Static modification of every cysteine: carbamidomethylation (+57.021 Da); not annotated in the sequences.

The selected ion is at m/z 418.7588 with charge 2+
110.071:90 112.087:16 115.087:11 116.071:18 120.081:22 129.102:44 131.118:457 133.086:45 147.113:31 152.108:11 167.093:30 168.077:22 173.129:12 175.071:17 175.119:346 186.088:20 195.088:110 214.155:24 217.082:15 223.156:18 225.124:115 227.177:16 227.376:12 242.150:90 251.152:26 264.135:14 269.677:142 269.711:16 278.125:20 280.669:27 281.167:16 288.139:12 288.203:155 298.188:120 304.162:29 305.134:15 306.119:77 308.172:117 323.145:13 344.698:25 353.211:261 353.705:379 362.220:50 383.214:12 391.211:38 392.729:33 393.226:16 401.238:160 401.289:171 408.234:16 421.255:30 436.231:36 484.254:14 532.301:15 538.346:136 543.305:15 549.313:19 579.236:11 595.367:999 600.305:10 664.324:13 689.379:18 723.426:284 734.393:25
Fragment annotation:
mz,ion
110.071,immonium H
112.087,immonium R-17
167.093,GH-28 internal
175.119,y(1)
186.088,QG internal
195.088,GH internal
214.155,a(2)
223.156,HL-28 internal
225.124,b(2)-17
227.177,LL internal
242.150,b(2)
251.152,HL internal
269.677,y(4)^2+
288.203,y(2)
298.188,y(5)^2+
308.172,GHL internal
323.145,QGH internal
353.705,y(6)-17^2+
362.220,y(6)^2+
401.289,y(3)
408.234,a(4)
421.255,GHLL internal
436.231,b(4)
538.346,y(4)
549.313,b(5)
595.367,y(5)
723.426,y(6)
Rank 1: LQGHLLR
How sure: very strong
Lower-ranked matches: none
Modified residues: none | Molecular formula: C37H65N13O9 | Matched intensity: 69% | Backbone bonds with an ion: 6 of 6 | From protein: Golgi integral membrane protein 4 (GOLIM4, O00461) | Location: 439-445 | Measured neutral mass: 835.503 Da | Order not fixed by the main ion series: none

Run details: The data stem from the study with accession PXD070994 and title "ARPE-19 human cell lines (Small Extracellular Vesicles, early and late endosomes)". Sample source (organism): Homo sapiens. Conditions of this sample: strain: ARPE-19; material: late endosomes; genotype: wild type. The sample was digested using trypsin. Acquisition instrument: Q Exactive HF.